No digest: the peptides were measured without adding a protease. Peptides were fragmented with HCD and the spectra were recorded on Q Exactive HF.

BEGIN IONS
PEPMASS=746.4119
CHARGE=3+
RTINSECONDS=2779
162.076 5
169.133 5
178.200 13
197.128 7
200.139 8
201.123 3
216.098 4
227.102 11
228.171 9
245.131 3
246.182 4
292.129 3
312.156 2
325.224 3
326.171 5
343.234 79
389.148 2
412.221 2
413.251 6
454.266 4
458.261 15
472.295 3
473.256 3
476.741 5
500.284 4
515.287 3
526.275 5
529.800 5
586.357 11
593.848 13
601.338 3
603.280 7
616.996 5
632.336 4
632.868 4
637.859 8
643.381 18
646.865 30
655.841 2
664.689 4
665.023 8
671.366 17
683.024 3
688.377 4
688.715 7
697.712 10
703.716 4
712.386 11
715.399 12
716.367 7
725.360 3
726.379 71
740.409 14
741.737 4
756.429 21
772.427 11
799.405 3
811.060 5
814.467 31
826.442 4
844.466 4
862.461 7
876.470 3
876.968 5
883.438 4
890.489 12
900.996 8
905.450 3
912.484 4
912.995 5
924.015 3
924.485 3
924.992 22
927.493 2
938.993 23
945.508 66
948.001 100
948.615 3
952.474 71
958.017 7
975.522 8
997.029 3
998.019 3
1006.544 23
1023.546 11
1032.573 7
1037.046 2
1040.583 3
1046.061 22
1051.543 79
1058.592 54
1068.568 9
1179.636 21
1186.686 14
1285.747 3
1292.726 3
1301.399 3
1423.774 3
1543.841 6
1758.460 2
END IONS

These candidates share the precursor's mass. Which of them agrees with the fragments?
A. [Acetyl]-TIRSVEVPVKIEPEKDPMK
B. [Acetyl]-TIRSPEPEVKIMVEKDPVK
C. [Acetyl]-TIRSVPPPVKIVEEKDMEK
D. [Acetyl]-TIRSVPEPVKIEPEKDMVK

B

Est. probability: 99%
Labelled peaks: [(169.133, "int. PV-CO"), (197.128, "int. PV"), (227.102, "int. PE"), (228.171, "y2-H2O"), (245.131, "int. IM"), (246.182, "y2"), (312.156, "int. DPV"), (325.224, "y3-H2O"), (326.171, "int. PEV"), (343.234, "y3"), (412.221, "b7++"), (413.251, "b3"), (454.266, "int. PEVK"), (458.261, "y4"), (472.295, "int. VKIM"), (473.256, "y8++"), (476.741, "b8++"), (500.284, "b4"), (526.275, "b9++"), (529.800, "y9++"), (586.357, "y5"), (593.848, "y10++"), (637.859, "b11-H2O++"), (643.381, "y11++"), (646.865, "b11++"), (712.386, "b12++"), (715.399, "y6"), (726.379, "b6"), (740.409, "prec-H2O+++"), (756.429, "y13++"), (814.467, "y7"), (826.442, "b14++"), (890.489, "b15++"), (912.995, "y16++"), (924.485, "a8"), (927.493, "y8-H2O"), (938.993, "b16-H2O++"), (945.508, "y8"), (948.001, "b16++"), (952.474, "b8"), (1023.546, "a9"), (1040.583, "y9-H2O"), (1046.061, "b18++"), (1051.543, "b9"), (1058.592, "y9"), (1179.636, "b10"), (1186.686, "y10"), (1285.747, "y11"), (1292.726, "b11"), (1423.774, "b12")]